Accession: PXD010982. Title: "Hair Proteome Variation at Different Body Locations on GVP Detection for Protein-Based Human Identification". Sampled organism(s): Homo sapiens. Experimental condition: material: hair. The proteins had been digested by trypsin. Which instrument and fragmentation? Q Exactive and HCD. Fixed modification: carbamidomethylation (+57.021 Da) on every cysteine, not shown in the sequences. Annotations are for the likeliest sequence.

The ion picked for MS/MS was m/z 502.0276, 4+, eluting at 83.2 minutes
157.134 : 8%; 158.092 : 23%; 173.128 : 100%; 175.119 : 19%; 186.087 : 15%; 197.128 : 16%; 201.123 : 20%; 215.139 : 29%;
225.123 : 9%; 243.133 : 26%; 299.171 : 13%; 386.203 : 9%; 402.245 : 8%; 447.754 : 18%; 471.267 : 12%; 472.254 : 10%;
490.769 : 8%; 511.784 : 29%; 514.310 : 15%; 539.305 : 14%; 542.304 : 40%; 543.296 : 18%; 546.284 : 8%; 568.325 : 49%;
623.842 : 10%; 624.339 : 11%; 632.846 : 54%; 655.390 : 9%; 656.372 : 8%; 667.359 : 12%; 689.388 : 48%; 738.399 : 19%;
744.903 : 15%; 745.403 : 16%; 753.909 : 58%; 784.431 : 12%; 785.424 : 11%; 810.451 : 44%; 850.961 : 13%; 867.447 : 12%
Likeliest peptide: unassigned
Precursor neutral mass: 2004.081 Da